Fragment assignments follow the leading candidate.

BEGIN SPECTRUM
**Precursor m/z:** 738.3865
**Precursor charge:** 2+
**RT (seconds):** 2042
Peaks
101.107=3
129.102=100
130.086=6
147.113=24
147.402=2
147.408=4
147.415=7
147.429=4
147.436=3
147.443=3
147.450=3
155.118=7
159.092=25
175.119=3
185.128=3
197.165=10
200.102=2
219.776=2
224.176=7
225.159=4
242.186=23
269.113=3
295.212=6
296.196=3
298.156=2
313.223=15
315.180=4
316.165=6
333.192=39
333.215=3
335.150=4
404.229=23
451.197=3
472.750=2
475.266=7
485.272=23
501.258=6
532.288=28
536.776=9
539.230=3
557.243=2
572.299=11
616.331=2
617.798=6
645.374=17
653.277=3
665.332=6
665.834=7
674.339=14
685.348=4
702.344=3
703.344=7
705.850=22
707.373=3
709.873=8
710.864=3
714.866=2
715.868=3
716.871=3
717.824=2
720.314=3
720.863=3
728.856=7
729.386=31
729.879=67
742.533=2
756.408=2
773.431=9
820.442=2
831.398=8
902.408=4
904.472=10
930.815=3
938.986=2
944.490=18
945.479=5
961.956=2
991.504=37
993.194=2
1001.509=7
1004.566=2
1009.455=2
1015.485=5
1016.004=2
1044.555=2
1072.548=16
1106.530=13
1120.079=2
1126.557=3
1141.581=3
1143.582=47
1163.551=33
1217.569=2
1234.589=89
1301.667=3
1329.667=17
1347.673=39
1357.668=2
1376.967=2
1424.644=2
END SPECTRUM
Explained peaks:
101.107  a(1)
129.102  y(1)-H2O
130.086  y(1)-NH3
147.113  y(1)
159.092  imm. W
185.128  LA internal
200.102  GAA internal
224.176  b(2)-H2O
225.159  b(2)-NH3
242.186  b(2)
295.212  b(3)-H2O
296.196  b(3)-NH3
313.223  b(3)
315.180  y(2)-H2O
316.165  y(2)-NH3
333.192  y(2)
404.229  y(3)
472.750  b(9) 2+
475.266  y(4)
485.272  b(5)
501.258  b(10) 2+
532.288  y(5)
536.776  b(11) 2+
572.299  b(6)
617.798  y(12) 2+
645.374  y(6)
665.332  b(13) 2+
665.834  b(13) 2+ isotope
674.339  y(13) 2+
703.344  b(7)
729.386  prec-H2O 2+
729.879  prec-NH3 2+
756.408  y(7)-NH3
773.431  y(7)
831.398  b(8)
904.472  y(8)
944.490  b(9)
991.504  y(9)
1001.509  b(10)
1044.555  a(11)
1072.548  b(11)
1106.530  y(10)
1126.557  b(12)-NH3
1143.582  b(12)
1163.551  y(11)
1217.569  y(12)-NH3
1234.589  y(12)
1301.667  a(13)
1329.667  b(13)
1347.673  y(13)
Top candidate: KLAGDSMQLGAAWK, probability 0.99
PTMs: none
Elemental formula: C65H106N18O19S
Precursor error: -1.2 ppm
Matched intensity: 83%

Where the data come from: Experimental condition: run type: standard. These are HCD spectra. Sample: chemically synthesised peptides.